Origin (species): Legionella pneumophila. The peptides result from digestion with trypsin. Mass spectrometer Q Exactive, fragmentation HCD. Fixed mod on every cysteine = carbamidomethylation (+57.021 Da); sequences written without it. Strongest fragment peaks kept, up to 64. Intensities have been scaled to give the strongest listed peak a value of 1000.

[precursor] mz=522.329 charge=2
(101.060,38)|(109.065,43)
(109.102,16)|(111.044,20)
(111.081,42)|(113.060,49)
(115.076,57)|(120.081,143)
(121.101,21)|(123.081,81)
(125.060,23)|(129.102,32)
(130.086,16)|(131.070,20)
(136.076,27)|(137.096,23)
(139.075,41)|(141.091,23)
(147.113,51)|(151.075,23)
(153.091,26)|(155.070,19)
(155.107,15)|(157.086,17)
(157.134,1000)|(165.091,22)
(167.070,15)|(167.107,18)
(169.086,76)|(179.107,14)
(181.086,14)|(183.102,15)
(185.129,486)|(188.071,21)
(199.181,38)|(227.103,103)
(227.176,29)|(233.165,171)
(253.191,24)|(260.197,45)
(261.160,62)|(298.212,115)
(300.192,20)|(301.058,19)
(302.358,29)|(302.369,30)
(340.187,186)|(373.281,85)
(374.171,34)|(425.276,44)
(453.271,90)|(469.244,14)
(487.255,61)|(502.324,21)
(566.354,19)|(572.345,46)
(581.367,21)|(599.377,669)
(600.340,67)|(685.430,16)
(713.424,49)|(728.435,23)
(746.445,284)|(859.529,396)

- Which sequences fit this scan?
  AILFPELLK
Estimated probability: 0.99

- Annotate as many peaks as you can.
  147.113: y1 +K, 260.197: y2 +L, 373.281: y3 +L, 502.324: y4 +E, 599.377: y5 +P, 300.192: y5^2, 746.445: y6 +F, 859.529: y7 +L, 185.129: b2 +AI, 298.212: b3 +L, 129.102: y1-H2O, 130.086: y1-NH3, 581.367: y5-H2O, 728.435: y6-H2O, 157.134: a2, 199.181: IL-CO internal, 227.103: PE internal, 227.176: IL internal, 233.165: LF-CO internal, 261.160: LF internal, 340.187: PEL internal, 374.171: FPE internal, 453.271: PELL internal, 487.255: LFPE internal, 120.081: immonium F

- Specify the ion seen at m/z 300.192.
  The ion at m/z 300.192 is y5^2, corresponding to the last 5 residues (PELLK), charge 2+.

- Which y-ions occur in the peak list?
  y1, y2, y3, y4, y5, y6 and y7.

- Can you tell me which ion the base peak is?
  mz=157.134; ion=a2; description=the first 2 residues (AI), charge 1+, minus CO